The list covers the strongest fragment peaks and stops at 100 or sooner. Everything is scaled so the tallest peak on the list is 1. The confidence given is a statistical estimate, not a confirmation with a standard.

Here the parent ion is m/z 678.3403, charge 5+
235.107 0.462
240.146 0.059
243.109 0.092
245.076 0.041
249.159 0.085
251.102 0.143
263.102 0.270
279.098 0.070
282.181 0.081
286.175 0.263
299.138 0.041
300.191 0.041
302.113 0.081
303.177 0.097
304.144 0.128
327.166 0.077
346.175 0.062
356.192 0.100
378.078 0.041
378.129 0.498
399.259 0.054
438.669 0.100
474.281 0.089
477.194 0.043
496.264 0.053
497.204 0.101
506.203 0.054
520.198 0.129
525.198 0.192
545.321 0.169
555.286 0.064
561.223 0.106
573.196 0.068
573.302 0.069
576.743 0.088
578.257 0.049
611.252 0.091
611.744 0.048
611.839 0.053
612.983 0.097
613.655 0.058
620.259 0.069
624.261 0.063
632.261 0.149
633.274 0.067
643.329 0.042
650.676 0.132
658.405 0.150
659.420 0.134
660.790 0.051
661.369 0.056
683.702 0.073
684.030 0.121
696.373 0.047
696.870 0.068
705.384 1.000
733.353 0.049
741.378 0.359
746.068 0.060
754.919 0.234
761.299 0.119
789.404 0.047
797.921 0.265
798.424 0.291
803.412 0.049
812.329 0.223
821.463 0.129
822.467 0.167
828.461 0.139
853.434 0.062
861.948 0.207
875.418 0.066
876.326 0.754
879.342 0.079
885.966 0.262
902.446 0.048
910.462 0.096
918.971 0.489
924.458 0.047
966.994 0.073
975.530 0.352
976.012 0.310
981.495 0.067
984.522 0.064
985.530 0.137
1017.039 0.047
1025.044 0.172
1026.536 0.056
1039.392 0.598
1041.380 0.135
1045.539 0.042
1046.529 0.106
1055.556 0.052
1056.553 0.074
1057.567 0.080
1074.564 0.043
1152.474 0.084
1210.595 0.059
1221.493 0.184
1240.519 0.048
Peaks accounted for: 573.302 [y5], 798.424 [y13^2+], 976.012 [y16^2+ +LNQ], 684.030 [y17^3+ +V], 746.068 [y19^3+ +SV], 304.144 [b2 +RM[+15.9949]], 561.223 [b4 +PC[+57.0215]], 632.261 [b5 +A], 761.299 [b6 +E], 876.326 [b7 +D], 438.669 [b7^2+], 1039.392 [b8 +Y], 520.198 [b8^2+], 1152.474 [b9 +L], 576.743 [b9^2+], 620.259 [b10^2+ +S], 555.286 [y5-H2O], 853.434 [y14-H2O^2+], 910.462 [y15-H2O^2+], 966.994 [y16-H2O^2+], 1017.039 [y17-NH3^2+], 240.146 [b2-CH4SO], 812.329 [b7-CH4SO], 1221.493 [b10-H2O], 611.252 [b10-H2O^2+], 611.744 [b10-NH3^2+], 660.790 [b11-H2O^2+], 282.181 [internal LSV-H2O], 286.175 [internal SVV], 300.191 [internal LSV], 356.192 [internal LNQ], 399.259 [internal LSVV], 573.196 [internal PC[+57.0215]AED]
Rank 1: RM[+15.9949]PC[+57.0215]AEDYLSVVLNQLC[+57.0215]VLHEK[+42.0470]TPVSDR
Est. probability: 35%
Lower-ranked matches: none close
Precursor neutral mass: 3386.665 Da

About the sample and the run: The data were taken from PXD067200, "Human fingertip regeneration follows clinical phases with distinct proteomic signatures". The specimen is from Homo sapiens. Conditions of this sample: material: wound fluid; clinical group: fingertip amputation wound; treatment: silicone finger cap. Digest: trypsin. Instrument: Q Exactive HF.